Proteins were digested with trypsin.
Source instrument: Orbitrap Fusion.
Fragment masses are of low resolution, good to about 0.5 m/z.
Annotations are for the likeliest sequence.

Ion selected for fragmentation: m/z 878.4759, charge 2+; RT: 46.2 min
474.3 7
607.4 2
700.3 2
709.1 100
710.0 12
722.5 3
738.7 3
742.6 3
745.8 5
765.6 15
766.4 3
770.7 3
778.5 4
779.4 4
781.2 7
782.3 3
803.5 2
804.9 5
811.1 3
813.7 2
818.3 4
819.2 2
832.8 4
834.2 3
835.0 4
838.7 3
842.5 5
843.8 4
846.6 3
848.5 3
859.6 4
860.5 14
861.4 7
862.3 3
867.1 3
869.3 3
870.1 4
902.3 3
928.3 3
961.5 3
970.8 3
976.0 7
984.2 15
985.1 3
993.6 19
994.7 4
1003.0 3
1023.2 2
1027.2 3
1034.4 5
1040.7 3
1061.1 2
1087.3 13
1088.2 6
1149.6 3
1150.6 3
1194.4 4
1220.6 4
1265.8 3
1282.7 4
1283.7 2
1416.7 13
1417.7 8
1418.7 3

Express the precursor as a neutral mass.
First m/z − 1.00728, then × 2: 1754.937 Da.

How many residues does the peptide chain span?
15 amino acid residues.

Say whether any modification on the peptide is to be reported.
Yes. Present: oxidation on M9.

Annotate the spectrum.
474.3 = y3 +WLR | 1034.4 = y8 | 1149.6 = y9 +D | 1220.6 = y10 +A | 1416.7 = y12 +PV | 709.1 = y12^2 | 765.6 = y13^2 +I | 607.4 = b6 | 722.5 = b7 +D | 779.4 = b8 +G | 1040.7 = b10 +M[Oxidation]N | 1282.7 = b12 +EI | 1283.7 = b12+i | 1417.7 = y12+i

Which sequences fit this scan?
LLIPVADGM[Oxidation]NEIWLR 99%

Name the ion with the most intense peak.
Assignment for m/z 709.1: y12^2, i.e. the last 12 residues (PVADGMNEIWLR), charge 2+.

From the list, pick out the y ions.
y3, y8, y9, y10, y12 and y13.

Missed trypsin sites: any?
The peptide contains none.

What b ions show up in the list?
b6, b7, b8, b10 and b12.